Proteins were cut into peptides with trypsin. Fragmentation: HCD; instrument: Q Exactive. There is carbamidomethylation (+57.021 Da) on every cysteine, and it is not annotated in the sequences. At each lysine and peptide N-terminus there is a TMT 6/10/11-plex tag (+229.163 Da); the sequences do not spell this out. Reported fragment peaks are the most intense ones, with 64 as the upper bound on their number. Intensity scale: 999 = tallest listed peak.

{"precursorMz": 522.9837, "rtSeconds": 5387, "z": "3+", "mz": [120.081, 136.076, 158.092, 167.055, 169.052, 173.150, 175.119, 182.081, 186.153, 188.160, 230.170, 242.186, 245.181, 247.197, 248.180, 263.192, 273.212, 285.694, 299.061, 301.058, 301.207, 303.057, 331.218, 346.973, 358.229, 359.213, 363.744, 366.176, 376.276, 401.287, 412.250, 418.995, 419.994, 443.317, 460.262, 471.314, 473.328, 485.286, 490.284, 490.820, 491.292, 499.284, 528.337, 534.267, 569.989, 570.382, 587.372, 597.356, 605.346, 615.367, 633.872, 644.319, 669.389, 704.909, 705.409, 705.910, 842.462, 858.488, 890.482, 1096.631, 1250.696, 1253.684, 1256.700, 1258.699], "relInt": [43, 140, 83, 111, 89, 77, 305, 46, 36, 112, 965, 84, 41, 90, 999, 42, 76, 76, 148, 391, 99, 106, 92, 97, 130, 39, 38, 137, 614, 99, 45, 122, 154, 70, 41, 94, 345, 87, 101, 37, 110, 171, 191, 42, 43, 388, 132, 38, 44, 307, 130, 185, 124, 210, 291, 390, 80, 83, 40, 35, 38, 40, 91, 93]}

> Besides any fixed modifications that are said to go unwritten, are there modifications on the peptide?
No modification to report.

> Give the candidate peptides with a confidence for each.
AGLGSPERPPK 99%

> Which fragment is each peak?
230.170: cleaved tag, 273.212: a1, 285.694: y3^2, 301.207: b1, 358.229: b2, 363.744: y4^2, 376.276: y1, 443.317: a3, 471.314: b3, 473.328: y2, 490.284: b8-H2O^2, 499.284: b8^2, 528.337: b4, 570.382: y3, 587.372: a5, 597.356: b5-H2O, 615.367: b5, 633.872: y10^2, 1096.631: y8

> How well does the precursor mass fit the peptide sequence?
The mass error is -0.2 ppm, as the calculated m/z is 522.9838.